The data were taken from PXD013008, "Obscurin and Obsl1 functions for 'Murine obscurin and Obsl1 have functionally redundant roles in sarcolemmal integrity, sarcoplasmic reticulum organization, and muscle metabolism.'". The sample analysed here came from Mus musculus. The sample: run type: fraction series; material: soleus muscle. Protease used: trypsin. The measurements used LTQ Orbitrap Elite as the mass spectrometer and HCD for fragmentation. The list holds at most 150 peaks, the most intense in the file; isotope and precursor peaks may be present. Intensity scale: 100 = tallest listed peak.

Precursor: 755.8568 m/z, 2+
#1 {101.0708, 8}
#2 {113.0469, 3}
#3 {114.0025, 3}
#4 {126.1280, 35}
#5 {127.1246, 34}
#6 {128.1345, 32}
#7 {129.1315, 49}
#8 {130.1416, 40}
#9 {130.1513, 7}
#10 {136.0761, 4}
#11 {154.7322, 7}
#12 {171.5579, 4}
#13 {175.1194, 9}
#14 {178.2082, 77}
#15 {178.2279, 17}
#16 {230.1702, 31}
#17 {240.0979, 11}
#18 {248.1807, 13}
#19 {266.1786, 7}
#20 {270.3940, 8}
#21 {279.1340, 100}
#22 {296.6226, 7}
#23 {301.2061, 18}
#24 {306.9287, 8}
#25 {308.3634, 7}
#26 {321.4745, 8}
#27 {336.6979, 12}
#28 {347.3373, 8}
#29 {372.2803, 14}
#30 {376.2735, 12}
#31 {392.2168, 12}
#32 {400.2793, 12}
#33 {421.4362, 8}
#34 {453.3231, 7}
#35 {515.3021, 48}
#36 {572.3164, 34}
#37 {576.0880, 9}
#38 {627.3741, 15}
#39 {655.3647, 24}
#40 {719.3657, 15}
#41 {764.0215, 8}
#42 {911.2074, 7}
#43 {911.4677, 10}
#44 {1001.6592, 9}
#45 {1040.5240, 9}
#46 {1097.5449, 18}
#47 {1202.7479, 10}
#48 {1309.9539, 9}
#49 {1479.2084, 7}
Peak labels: 279.1340: y2 +PY, 301.2061: b1 +[+229.1629]-A, 400.2793: b2 +V, 515.3021: b3 +D, 572.3164: b4 +G, 719.3657: b5 +M[+15.9949], 655.3647: b5-CH4SO, 1040.5240: b8-CH4SO, 1097.5449: b9-CH4SO, 372.2803: a2, 101.0708: Imm-Q, 136.0761: Imm-Y, 230.1702: tag ion, 126.1280: reporter ion, 127.1246: reporter ion, 128.1345: reporter ion, 129.1315: reporter ion, 130.1416: reporter ion
Best candidate: [+229.1629]-AVDGM[+15.9949]QQEGAPY, 99%
Elemental formula: C61[13C]4H100N15[15N]O23S | Theoretical neutral mass: 1509.6972 Da | Mass error: +1.2 ppm | Explained intensity: 61% | Cleavages seen: 6 of 11